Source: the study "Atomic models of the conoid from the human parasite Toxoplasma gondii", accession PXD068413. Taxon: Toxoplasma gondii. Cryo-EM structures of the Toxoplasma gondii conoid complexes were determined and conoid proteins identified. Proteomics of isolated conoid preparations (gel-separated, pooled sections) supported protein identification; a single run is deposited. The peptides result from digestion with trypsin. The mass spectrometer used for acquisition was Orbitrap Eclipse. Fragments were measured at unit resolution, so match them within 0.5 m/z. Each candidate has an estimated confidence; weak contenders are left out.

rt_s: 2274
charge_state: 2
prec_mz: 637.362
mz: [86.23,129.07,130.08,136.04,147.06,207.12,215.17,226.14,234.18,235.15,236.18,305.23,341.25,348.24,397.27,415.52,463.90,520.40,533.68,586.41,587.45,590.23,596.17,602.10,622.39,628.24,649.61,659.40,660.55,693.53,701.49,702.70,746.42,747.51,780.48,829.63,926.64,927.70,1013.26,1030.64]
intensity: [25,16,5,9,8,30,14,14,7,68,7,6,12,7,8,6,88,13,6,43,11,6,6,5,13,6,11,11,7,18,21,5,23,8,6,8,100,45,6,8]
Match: AYIPKDPLAASK, probability 99%
Share of listed intensity explained: 70%
From protein: Uncharacterized protein (TGME49_295420, A0A125YIK6)
Taxon: Toxoplasma gondii
Measured neutral mass: 1272.709 Da
Order taken from the database: P7-A9
Interpreted peaks:
- 147.06: y1 +K
- 234.18: y2 +S
- 305.23: y3 +A
- 586.41: y6 +PLA
- 701.49: y7 +D
- 829.63: y8 +K
- 415.52: y8^2+
- 926.64: y9 +P
- 463.90: y9^2+
- 520.40: y10^2+ +I
- 602.10: y11^2+ +Y
- 235.15: b2 +AY
- 348.24: b3 +I
- 207.12: a2
- 86.23: imm. L/I
- 136.04: imm. Y
- 587.45: y6 isotope
- 927.70: y9 isotope